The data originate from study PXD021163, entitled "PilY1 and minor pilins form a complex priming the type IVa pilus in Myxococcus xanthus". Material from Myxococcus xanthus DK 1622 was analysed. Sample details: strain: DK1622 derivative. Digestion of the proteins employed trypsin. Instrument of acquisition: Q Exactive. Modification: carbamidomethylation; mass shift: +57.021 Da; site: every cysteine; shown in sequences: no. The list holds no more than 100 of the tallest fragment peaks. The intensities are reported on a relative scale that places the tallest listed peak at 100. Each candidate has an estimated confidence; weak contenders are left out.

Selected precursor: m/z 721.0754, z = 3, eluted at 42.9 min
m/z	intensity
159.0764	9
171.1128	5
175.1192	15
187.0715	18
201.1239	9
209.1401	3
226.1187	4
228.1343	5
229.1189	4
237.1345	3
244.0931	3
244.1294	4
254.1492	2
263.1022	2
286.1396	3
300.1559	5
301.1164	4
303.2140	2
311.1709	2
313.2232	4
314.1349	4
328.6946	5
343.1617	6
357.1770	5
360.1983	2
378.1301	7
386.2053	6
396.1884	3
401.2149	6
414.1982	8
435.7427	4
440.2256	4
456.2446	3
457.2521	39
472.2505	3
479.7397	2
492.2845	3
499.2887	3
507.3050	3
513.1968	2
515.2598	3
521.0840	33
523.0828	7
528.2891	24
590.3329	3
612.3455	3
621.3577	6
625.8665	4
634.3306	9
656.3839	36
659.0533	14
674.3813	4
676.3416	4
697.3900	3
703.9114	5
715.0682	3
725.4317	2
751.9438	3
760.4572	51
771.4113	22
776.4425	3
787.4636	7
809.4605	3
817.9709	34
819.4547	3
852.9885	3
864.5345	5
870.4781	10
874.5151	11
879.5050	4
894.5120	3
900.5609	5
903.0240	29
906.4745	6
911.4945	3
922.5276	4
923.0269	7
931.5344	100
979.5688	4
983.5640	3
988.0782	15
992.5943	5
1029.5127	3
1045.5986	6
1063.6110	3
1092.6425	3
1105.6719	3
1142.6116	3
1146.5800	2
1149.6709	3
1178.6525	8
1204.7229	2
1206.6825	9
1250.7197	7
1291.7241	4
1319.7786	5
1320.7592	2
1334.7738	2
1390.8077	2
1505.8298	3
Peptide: ADLGGIDLRPGLLVDKAPGQR
Confidence: 99%
Modifications: none
Formula: C94H161N29O29
Calculated mass: 2160.2015 Da
Error: +1.3 ppm
Bond coverage: 17 of 20
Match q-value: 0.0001
Source protein: AsmA family protein (MXAN_0182, Q1DFV8)
Residues: 456-476
Taxon: Myxococcus xanthus
Precursor neutral mass: 2160.204 Da
Order taken from the database: P10-L12, G19-Q20
What each peak is: 159.0764: a_2, 171.1128: LG internal, 175.1192: y_1, 187.0715: b_2, 201.1239: DL-CO internal, 226.1187: APG internal, 228.1343: LGG internal, 229.1189: DL internal, 244.1294: DK internal, 286.1396: DLG internal, 300.1559: b_3, 328.6946: y_6++, 343.1617: DLGG internal, 357.1770: b_4, 360.1983: y_3, 386.2053: y_7++, 396.1884: b_5-H2O, 414.1982: b_5, 435.7427: y_8++, 440.2256: y_4-NH3, 457.2521: y_4, 492.2845: y_9++, 528.2891: y_5, 621.3577: y_18+++, 625.8665: y_12++, 656.3839: y_6, 659.0533: y_19+++, 703.9114: y_13++, 715.0682: p-H2O+++, 751.9438: y_14-NH3++, 760.4572: y_14++, 771.4113: y_7, 809.4605: y_15-NH3++, 817.9709: y_15++, 852.9885: b_17++, 870.4781: y_8, 874.5151: y_16++, 894.5120: y_17-NH3++, 903.0240: y_17++, 911.4945: b_9, 922.5276: y_18-H2O++, 923.0269: y_18-NH3++, 931.5344: y_18++, 979.5688: y_19-NH3++, 983.5640: y_9, 988.0782: y_19++, 1045.5986: y_20++, 1178.6525: b_12, 1250.7197: y_12, 1390.8077: b_14, 1505.8298: b_15